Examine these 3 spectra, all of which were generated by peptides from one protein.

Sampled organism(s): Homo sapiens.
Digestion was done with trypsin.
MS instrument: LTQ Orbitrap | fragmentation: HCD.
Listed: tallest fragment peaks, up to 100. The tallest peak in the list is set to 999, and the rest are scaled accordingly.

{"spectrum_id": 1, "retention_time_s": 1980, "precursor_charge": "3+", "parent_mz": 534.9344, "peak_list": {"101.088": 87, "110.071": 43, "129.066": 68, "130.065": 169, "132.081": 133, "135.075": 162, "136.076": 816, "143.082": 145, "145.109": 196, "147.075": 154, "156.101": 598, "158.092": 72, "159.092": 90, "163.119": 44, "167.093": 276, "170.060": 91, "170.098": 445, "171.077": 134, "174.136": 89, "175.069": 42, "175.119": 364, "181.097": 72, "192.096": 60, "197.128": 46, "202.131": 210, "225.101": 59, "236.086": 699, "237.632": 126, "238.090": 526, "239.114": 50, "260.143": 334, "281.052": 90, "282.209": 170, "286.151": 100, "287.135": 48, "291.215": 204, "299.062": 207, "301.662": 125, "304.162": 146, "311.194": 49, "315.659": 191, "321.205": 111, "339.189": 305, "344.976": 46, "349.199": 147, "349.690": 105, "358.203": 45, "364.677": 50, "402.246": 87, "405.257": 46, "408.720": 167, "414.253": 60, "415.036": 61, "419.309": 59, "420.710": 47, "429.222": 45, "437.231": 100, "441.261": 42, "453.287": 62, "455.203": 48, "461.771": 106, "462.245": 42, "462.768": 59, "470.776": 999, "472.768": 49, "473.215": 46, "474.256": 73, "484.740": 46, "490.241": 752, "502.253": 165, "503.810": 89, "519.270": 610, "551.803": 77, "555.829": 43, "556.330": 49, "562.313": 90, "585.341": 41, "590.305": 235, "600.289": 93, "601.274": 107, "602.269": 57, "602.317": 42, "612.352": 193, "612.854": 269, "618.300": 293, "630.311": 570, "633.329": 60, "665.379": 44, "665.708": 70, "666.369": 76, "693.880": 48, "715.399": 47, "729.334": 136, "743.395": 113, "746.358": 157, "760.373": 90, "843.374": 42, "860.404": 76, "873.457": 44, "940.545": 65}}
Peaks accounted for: 175.119: y1 +R; 304.162: y2 +E; 490.241: y3 +W; 618.300: y4 +Q; 746.358: y5 +Q; 860.404: y6 +N; 339.189: b1 +[iTRAQ4plex]-H[Carbamidomethyl]; 170.098: b1(2+); 502.253: b2 +Y; 630.311: b3 +Q; 315.659: b3(2+); 743.395: b4 +I; 429.222: b5(2+) +N; 158.092: y1-NH3; 286.151: y2-H2O; 287.135: y2-NH3; 473.215: y3-NH3; 600.289: y4-H2O; 601.274: y4-NH3; 729.334: y5-NH3; 364.677: y5-H2O(2+); 843.374: y6-NH3; 420.710: b5-NH3(2+); 484.740: b6-NH3(2+); 311.194: a1; 474.256: a2; 602.317: a3; 715.399: a4; 110.071: H immonium; 136.076: Y immonium; 159.092: W immonium; 145.109: tag ion
Interpretation: [iTRAQ4plex]-H[Carbamidomethyl]YQINQQWER [90%]

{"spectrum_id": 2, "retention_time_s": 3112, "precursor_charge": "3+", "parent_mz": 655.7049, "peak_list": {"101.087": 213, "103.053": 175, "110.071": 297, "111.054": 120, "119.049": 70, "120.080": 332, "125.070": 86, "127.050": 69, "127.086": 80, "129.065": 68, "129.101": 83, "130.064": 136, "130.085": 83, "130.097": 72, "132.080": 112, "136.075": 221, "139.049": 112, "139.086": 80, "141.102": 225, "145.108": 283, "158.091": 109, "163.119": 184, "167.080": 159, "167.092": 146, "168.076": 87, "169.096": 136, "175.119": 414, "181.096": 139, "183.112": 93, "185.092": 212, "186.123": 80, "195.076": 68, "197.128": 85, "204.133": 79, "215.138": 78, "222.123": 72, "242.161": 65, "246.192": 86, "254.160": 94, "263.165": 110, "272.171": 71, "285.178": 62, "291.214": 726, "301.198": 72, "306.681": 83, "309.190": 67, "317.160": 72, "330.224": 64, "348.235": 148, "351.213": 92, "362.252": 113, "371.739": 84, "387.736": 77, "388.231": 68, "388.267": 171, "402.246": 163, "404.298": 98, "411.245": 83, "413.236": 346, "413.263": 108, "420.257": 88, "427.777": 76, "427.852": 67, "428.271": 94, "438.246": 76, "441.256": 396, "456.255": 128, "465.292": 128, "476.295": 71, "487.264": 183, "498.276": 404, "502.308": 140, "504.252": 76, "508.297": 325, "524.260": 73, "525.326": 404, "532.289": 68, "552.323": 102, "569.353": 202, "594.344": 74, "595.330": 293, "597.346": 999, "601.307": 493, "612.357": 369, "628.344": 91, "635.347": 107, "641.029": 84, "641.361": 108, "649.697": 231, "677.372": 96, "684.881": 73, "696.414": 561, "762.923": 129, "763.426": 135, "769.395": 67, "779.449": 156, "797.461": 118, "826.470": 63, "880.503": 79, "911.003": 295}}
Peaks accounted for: 175.119: y1 +R; 428.271: y3 +PR; 525.326: y4 +P; 263.165: y4(2+); 612.357: y5 +S; 306.681: y5(2+); 413.236: y7(2+) +NV; 635.347: y11(2+); 684.881: y12(2+) +V; 762.923: y14(2+) +GV; 242.161: b1 +[iTRAQ4plex]-P; 441.256: b3 +AQ; 498.276: b4 +G; 597.346: b5 +V; 696.414: b6 +V; 797.461: b7 +T; 158.091: y1-NH3; 411.245: y3-NH3; 508.297: y4-NH3; 594.344: y5-H2O; 595.330: y5-NH3; 779.449: b7-H2O; 880.503: b8-H2O; 413.263: a3; 569.353: a5; 649.697: parent-H2O(3+); 351.213: int PPR; 438.246: int SPPR; 145.108: tag ion; 763.426: y14(2+)+i
Interpretation: [iTRAQ4plex]-PAQGVVTTLENVSPPRR [99%]

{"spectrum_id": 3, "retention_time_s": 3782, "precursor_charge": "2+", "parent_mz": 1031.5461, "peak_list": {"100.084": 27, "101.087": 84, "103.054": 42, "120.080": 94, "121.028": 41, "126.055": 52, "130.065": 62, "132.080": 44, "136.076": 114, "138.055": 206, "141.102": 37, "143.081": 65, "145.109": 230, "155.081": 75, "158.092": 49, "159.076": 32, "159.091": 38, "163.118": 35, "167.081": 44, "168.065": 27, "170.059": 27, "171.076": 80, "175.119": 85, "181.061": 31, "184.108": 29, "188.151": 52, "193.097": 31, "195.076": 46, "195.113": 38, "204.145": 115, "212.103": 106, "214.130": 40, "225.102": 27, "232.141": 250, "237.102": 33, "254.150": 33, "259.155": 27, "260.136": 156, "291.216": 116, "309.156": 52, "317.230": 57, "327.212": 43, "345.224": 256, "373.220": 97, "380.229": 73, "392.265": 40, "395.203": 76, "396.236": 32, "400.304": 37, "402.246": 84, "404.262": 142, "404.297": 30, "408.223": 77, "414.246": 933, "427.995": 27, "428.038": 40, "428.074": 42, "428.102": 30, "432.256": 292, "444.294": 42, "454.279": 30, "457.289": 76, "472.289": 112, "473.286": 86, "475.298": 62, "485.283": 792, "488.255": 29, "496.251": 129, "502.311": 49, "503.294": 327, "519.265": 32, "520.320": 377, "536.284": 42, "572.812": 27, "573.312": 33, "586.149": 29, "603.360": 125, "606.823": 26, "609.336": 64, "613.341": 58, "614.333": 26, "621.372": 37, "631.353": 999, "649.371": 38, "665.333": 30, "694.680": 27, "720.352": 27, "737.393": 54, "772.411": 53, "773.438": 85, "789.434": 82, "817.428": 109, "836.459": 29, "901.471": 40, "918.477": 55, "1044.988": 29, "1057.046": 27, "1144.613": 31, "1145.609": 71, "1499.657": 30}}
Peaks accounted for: 175.119: y1 +R; 395.203: y3 +GY; 496.251: y4 +T; 609.336: y5 +L; 737.393: y6 +Q; 836.459: y7 +V; 1144.613: y10 +PPN; 572.812: y10(2+); 232.141: b1 +[iTRAQ4plex]-S; 345.224: b2 +L; 432.256: b3 +S; 503.294: b4 +A; 631.353: b5 +Q; 817.428: b6 +W; 918.477: b7 +T; 158.092: y1-NH3; 327.212: b2-H2O; 414.246: b3-H2O; 485.283: b4-H2O; 613.341: b5-H2O; 204.145: a1; 317.230: a2; 404.262: a3; 475.298: a4; 603.360: a5; 789.434: a6; 159.076: int SA; 184.108: int PN-CO; 195.113: int PP; 212.103: int PN; 309.156: int PPN; 408.223: int PPNV; 536.284: int PPNVQ; 136.076: Y immonium; 159.091: W immonium; 145.109: tag ion; 573.312: y10(2+)+i
Interpretation: [iTRAQ4plex]-SLSAQWTPPNVQLTGYR [99%]

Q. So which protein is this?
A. Fibronectin (FN1, P02751).